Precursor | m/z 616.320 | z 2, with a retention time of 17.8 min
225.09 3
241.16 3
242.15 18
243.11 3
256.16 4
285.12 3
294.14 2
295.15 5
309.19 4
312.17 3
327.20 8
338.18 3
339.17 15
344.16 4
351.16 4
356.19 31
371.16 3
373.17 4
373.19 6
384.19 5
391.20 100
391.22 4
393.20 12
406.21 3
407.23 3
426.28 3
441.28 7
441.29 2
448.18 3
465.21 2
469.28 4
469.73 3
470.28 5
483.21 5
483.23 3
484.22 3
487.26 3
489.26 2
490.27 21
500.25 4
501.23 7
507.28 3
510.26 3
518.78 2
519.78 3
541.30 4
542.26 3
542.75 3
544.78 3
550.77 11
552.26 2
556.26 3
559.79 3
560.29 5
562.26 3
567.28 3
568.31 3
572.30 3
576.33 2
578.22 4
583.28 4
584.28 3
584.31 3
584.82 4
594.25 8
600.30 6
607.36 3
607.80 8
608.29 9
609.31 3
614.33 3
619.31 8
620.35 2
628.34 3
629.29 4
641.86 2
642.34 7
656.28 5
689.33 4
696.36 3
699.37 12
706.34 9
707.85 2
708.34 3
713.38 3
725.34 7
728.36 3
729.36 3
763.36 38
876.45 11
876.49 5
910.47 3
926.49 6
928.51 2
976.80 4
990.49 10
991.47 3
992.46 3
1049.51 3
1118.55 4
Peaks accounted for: 391.20 [y3] | 763.36 [y7] | 356.19 [b3] | 490.27 [y4] | 242.15 [b2] | 339.17 [b3-NH3] | 699.37 [y7-CH4SO] | 550.77 [y10-H2O(2+)] | 876.45 [y8] | 990.49 [y9] | 706.34 [y6] | 327.20 [y3-CH4SO] | 607.80 [precursor-NH3(2+)] | 619.31 [y5] | 725.34 [b7-NH3] | 642.34 [y6-CH4SO] | 926.49 [y9-CH4SO] | 373.19 [y3-H2O] | 344.16 [internal-VPM(ox)] | 469.28 [b4] | 1118.55 [y10] | 338.18 [b3-H2O] | 243.11 [internal-QN] | 294.14 [y2]
Putative peptide: IQNLGSEVPM(ox)K [firm, 98%]
Elemental formula: C52H90N14O18S
Theoretical neutral mass: 1230.6278 Da
Intensity explained: 56%

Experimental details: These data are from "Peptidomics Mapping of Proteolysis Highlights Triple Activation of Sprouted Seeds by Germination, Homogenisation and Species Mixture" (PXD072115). Tandem mass spectra were obtained on timsTOF Pro.